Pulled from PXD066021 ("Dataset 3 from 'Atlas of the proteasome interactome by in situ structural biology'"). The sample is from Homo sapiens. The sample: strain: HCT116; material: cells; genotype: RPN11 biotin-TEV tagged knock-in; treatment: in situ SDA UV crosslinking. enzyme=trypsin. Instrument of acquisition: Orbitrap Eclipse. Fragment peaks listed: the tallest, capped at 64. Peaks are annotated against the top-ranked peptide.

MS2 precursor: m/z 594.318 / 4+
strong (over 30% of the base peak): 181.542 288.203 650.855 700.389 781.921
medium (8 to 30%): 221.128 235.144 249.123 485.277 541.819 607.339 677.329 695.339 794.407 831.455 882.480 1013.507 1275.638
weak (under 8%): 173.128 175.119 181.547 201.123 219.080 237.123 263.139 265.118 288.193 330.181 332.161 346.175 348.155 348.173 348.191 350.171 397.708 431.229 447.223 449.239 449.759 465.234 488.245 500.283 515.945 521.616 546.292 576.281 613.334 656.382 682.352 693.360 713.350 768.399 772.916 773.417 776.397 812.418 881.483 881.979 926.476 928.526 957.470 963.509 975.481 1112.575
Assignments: 175.119 y1, 288.203 y2, 500.283 y4, 656.382 y5, 449.759 y7^2, 485.277 y8^2, 541.819 y9^2, 607.339 y10^2, 650.855 y11^2, 700.389 y12^2, 781.921 y13^2, 521.616 y13^3, 831.455 y14^2, 881.979 y15^2, 963.509 y16^2, 249.123 b2, 348.191 b3, 449.239 b4, 713.350 b6, 812.418 b7, 975.481 b8, 768.399 y6-17, 881.483 y7-17, 772.916 y13-18^2, 330.181 b3-18, 431.229 b4-18, 695.339 b6-18, 794.407 b7-18, 957.470 b8-18, 221.128 a2, 173.128 internal VT-28, 201.123 internal VT, 219.080 internal SM, 235.144 internal VY-28, 237.123 internal TY-28, 263.139 internal VY, 265.118 internal TY, 332.161 internal SMI, 350.171 internal YVS, 465.234 internal VTYT, 773.417 y13-18^2 13C, 882.480 y15^2 13C
ID: TFVTYTVYVSMIALERPDLR (confident)
Modified residues: none | Theoretical neutral mass: 2373.2403 Da | Intensity explained: 76% | Backbone bonds with an ion: 16 of 19 | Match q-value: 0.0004 | Source protein: 26S proteasome non-ATPase regulatory subunit 6 (PSMD6, Q15008) | Precursor neutral mass: 2373.243 Da | Residues whose order the peaks leave open: T1-F2, L14-E15, P17-D18